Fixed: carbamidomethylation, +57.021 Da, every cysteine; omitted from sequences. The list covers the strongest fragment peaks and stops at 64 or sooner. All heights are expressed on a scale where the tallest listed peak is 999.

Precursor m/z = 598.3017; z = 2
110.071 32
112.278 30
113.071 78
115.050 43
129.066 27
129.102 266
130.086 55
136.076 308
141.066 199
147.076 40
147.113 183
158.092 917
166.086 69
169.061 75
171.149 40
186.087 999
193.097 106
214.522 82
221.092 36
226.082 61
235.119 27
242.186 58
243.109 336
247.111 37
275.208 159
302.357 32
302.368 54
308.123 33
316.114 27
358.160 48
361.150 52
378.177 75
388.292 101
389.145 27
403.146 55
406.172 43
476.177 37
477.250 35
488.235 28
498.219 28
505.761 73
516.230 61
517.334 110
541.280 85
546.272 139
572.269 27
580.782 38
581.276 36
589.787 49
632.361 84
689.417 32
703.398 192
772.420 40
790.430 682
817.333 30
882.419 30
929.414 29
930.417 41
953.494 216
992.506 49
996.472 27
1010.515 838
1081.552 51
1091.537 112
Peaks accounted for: 147.113 [y1]; 275.208 [y2]; 388.292 [y3]; 517.334 [y4]; 632.361 [y5]; 703.398 [y6]; 790.430 [y7]; 953.494 [y8]; 477.250 [y8++]; 1010.515 [y9]; 505.761 [y9++]; 1081.552 [y10]; 541.280 [y10++]; 186.087 [b2]; 243.109 [b3]; 406.172 [b4]; 129.102 [y1-H2O]; 130.086 [y1-NH3]; 772.420 [y7-H2O]; 992.506 [y9-H2O]; 169.061 [b2-NH3]; 226.082 [b3-NH3]; 389.145 [b4-NH3]; 476.177 [b5-NH3]; 158.092 [a2]; 378.177 [a4]; 589.787 [precursor-NH3++]; 129.066 [int. AG]; 193.097 [int. GY-CO]; 221.092 [int. GY]; 242.186 [int. LK]; 308.123 [int. GYS]; 316.114 [int. ADE]; 358.160 [int. DEL]; 403.146 [int. SADE]; 136.076 [immonium Y]
Proposed peptide: NAGYSADELKK, 0.99
Modifications: none; Chemical formula: C51H82N14O19; Monoisotopic mass: 1194.5881 Da; Share of listed intensity explained: 82%; Backbone bonds with an ion: 10 of 10

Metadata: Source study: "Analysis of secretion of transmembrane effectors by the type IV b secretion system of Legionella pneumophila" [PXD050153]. Organism: Legionella pneumophila. The study asks how transmembrane-domain effectors of Legionella pneumophila are secreted by the type IVb (Dot/Icm) secretion system. Bacterial crude membranes were separated on a sucrose density gradient into 12 fractions, and fractions were analysed by in-gel digestion and LC-MS/MS to profile effector localisation. Some inner membrane samples were urea-extracted before analysis. Digestion enzyme: trypsin. MS/MS on Q Exactive, fragmentation by HCD.